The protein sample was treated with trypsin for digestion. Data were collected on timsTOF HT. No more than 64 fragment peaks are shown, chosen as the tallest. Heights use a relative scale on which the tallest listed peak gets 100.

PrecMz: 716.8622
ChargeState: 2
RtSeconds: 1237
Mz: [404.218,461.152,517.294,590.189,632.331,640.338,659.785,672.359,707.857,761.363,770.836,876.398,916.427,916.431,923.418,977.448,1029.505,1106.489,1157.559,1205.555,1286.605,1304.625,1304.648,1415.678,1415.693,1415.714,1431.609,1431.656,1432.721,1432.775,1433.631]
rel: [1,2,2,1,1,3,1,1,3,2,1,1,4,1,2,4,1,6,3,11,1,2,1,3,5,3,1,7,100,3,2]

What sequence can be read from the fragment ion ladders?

The neutral mass calculated from the precursor m/z 716.8622 and charge 2+ is 1431.710 Da.

Beginning at water plus a proton (19.018), read the y ions from the C-terminus:
y? 404.218: +385.200 = a gap that this step does not resolve
y? 517.294: +113.076 = L/I
y? 632.331: +115.037 = D
y? 761.363: +129.032 = E
y? 876.398: +115.035 = D
y? 977.448: +101.050 = T
y? 1106.489: +129.041 = E
y? 1205.555: +99.066 = V
y? 1304.625: +99.070 = V
Remainder from the last y ion to MH+: 128.09 = K

b ions in order from the N-terminus, measured from a proton (1.007):
b? 672.359: +671.352 = a gap that this step does not resolve
b? 916.427: +244.068 = a gap that fits D + E (order open)
b? 1029.505: +113.078 = L/I
b? 1157.559: +128.054 = Q
b? 1286.605: +129.046 = E
From the last b ion to the whole peptide (MH+, less water): 128.10 = K

The match is KVVETDEDIQEK (calculated mass 1431.709 Da). The mass differences alone cannot distinguish L from I.

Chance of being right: 99%
Annotation: {"y3": 404.22, "TDED internal": 461.15, "y4": 517.29, "y5": 632.33, "b6": 672.36, "prec-H2O(2+)": 707.86, "y6": 761.36, "y7": 876.40, "b8": 916.43, "y8": 977.45, "b9": 1029.51, "y9": 1106.49, "b10": 1157.56, "y10": 1205.56, "b11": 1286.61, "y11": 1304.63, "prec": 1432.72}